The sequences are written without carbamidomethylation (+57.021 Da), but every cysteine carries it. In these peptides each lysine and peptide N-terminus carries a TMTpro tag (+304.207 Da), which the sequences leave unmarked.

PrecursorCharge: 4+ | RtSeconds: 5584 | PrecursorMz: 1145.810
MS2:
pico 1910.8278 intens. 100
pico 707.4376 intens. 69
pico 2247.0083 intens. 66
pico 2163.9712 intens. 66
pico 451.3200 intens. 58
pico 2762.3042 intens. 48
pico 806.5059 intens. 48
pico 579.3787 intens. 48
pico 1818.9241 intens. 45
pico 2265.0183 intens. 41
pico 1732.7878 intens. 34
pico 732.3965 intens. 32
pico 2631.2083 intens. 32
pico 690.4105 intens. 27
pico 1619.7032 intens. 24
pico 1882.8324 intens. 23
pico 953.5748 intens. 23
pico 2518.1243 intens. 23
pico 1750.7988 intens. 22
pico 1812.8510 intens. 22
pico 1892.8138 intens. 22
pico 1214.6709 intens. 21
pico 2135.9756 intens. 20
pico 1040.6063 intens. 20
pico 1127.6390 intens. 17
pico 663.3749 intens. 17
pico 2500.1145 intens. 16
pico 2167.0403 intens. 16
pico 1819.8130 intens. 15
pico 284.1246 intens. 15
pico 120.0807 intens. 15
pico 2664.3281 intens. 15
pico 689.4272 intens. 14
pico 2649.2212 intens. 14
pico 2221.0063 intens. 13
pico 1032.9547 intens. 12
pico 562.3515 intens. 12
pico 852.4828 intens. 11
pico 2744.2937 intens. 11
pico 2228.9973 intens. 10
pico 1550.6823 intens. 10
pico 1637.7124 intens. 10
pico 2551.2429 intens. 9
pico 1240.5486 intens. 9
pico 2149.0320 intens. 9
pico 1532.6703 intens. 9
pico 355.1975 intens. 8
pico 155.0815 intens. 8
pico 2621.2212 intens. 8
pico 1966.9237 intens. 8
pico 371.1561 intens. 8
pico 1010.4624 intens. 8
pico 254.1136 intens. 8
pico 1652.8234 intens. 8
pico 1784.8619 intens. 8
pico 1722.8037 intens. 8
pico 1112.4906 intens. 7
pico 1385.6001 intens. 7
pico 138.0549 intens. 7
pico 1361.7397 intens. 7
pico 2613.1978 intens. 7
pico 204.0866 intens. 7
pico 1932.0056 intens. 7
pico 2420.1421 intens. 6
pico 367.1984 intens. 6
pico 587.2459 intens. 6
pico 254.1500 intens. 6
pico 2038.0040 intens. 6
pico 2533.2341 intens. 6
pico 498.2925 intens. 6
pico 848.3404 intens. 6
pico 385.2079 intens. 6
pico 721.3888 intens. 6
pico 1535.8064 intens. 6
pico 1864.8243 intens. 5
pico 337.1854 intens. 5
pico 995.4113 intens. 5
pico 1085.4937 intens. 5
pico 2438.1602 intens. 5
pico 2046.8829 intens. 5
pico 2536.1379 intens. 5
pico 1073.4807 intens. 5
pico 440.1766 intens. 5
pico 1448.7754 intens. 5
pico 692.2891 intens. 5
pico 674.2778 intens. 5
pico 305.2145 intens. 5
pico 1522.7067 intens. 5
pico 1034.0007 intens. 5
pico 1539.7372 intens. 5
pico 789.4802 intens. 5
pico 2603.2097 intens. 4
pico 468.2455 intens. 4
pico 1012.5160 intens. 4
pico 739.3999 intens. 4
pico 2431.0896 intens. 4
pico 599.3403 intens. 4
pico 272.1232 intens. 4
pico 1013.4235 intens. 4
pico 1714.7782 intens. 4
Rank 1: SRDS[Phospho]PTGSSGSFSLCPGVTPSSILPGESSFSSSFVQQK (confidence 0.80)
Precursor neutral mass: 4579.211 Da
Peak labels:
120.0807 → F immonium
155.0815 → internal-PG
254.1136 → internal-PSS-H2O
254.1500 → internal-PGV
272.1232 → internal-PSS
284.1246 → internal-PGE
305.2145 → intact tag
355.1975 → internal-PGVT
371.1561 → internal-PGES
385.2079 → internal-VTPS
451.3200 → y1+
498.2925 → internal-PSSIL
562.3515 → y2-NH3+
579.3787 → y2+
663.3749 → b3+
689.4272 → y3-H2O+
690.4105 → y3-NH3+
707.4376 → y3+
732.3965 → b4-H3PO4+
789.4802 → y4-NH3+
806.5059 → y4+
953.5748 → y5+
1010.4624 → b6-H2O+
1032.9547 → b17++
1040.6063 → y6+
1073.4807 → b18-H2O++
1085.4937 → b7+
1127.6390 → y7+
1214.6709 → y8+
1361.7397 → y9+
1385.6001 → b11-H2O+
1448.7754 → y10+
1532.6703 → b12-H2O+
1535.8064 → y11+
1539.7372 → b13-H3PO4+
1550.6823 → b12+
1619.7032 → b13-H2O+
1637.7124 → b13+
1652.8234 → b14-H3PO4+
1722.8037 → a14+
1732.7878 → b14-H2O+
1750.7988 → b14+
1812.8510 → b15-H3PO4+
1818.9241 → y14+
1882.8324 → a15+
1892.8138 → b15-H2O+
1910.8278 → b15+
1932.0056 → y15+
1966.9237 → b17-H3PO4+
2046.8829 → b17-H2O+
2135.9756 → a18+
2163.9712 → b18+
2167.0403 → b19-H3PO4+
2247.0083 → b19-H2O+
2265.0183 → b19+
2431.0896 → b21-H2O+
2438.1602 → b22-H3PO4+
2518.1243 → b22-H2O+
2536.1379 → b22+
2551.2429 → b23-H3PO4+
2621.2212 → a23+
2631.2083 → b23-H2O+
2649.2212 → b23+
2664.3281 → b24-H3PO4+
2744.2937 → b24-H2O+
2762.3042 → b24+

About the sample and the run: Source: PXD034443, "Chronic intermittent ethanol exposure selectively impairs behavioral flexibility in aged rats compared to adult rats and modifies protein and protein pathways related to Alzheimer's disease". The biological source of the sample is Rattus norvegicus. Experimental condition: material: hippocampus; time: aged (70 weeks old at start); tmt mix: ethanol gavage and water gavage rats; fraction: 3. enzyme=trypsin. Source instrument: Q Exactive HF.